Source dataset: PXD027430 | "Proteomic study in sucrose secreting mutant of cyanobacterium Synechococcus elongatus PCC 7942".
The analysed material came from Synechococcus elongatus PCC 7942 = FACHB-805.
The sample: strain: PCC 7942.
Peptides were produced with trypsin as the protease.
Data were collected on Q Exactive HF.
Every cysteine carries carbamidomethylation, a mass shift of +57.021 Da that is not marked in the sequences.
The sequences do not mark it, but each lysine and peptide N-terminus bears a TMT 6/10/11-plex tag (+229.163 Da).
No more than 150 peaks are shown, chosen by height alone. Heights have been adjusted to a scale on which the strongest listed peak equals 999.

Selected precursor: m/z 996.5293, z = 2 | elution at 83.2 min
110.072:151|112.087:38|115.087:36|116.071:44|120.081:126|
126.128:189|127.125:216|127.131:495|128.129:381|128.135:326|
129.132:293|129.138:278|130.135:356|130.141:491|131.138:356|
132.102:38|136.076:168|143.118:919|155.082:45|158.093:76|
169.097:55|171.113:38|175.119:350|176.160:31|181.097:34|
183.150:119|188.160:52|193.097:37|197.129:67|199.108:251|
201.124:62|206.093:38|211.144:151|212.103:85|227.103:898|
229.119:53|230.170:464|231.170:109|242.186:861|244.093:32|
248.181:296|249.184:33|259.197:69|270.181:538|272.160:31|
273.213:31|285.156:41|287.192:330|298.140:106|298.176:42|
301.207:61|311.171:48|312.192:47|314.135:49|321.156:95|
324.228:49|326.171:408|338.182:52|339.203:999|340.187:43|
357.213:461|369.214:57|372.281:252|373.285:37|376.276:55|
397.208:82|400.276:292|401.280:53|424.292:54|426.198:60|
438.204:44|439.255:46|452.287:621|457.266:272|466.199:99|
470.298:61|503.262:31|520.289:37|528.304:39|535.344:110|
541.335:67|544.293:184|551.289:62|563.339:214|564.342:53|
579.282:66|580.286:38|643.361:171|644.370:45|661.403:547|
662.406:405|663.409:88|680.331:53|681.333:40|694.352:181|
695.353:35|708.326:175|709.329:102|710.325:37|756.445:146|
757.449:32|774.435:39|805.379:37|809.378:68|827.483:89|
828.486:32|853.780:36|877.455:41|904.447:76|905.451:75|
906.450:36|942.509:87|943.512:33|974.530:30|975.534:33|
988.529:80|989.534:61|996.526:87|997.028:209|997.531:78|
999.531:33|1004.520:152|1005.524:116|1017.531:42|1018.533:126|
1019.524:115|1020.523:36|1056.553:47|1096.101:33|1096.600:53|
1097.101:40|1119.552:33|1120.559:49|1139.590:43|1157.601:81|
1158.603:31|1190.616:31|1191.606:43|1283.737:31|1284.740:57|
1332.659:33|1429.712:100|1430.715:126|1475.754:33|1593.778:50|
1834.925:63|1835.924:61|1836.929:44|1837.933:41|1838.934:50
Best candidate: GIYPNVDFYSGLVYR
Posterior probability: 99%
Not ruled out: n/a
Modified residues: only the fixed ones | Matched intensity: 34% | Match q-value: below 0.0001
Marked peaks:
  112.09 Imm-R-NH3
  120.08 Imm-F
  126.13 reporter
  127.13 reporter
  127.13 reporter
  128.13 reporter
  128.14 reporter
  129.13 reporter
  129.14 reporter
  130.14 reporter
  130.14 reporter
  131.14 reporter
  136.08 Imm-Y
  158.09 y1-NH3
  175.12 y1
  230.17 whole tag
  259.20 a1
  287.19 b1
  321.16 y2-NH3
  338.18 y2
  372.28 a2
  373.29 a2 isotope
  400.28 b2
  401.28 b2 isotope
  535.34 a3
  563.34 b3
  564.34 b3 isotope
  774.44 b5
  988.53 b7
  989.53 b7 isotope
  996.53 prec 2+
  1004.52 y8
  1005.52 y8 isotope
  1119.55 y9
  1332.66 y11
  1429.71 y12
  1430.72 y12 isotope